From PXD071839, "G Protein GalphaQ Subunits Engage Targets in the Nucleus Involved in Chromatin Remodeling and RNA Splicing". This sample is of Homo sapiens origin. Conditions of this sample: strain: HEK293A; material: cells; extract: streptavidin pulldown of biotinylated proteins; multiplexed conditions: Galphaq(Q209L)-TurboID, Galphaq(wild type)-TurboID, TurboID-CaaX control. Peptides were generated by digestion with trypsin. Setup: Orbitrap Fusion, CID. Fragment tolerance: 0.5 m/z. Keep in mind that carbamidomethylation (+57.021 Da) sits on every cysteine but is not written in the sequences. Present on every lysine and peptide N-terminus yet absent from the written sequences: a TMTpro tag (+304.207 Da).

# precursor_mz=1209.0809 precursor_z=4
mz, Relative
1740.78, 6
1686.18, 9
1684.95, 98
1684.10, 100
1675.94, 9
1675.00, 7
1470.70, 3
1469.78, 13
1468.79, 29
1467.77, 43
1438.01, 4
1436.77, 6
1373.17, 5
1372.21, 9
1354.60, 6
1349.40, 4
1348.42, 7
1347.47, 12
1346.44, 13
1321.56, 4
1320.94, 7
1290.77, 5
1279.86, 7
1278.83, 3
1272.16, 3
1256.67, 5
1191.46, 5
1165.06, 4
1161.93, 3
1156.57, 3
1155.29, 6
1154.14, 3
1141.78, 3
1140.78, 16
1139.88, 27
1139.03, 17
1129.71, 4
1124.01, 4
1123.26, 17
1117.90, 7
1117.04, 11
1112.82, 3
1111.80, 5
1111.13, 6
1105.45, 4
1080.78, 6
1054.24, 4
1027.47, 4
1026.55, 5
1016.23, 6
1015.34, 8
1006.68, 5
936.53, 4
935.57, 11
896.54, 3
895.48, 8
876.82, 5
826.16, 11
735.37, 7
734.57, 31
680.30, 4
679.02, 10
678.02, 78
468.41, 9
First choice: SQEM[+15.9949]VMEQAIPPDSVETPTDSETDGSTPVADFDAPGTTQK
Conf.: 80%
Alternative assignments: SQEMVM[+15.9949]EQAIPPDSVETPTDSETDGSTPVADFDAPGTTQK, 5%
Protein match: A-kinase anchor protein 12 (AKAP12, Q02952)
Neutral mass: 4832.294 Da
Labelled peaks (first sequence):
468.41 y6 2+
678.02 b9 2+
680.30 y3
734.57 b10 2+
826.16 y13 2+
895.48 b5
896.54 b5 isotope
935.57 y6
936.53 y6 isotope
1006.68 y7
1026.55 b6
1027.47 b6 isotope
1354.60 b9
1467.77 b10
1468.79 b10 isotope
1684.10 y30 2+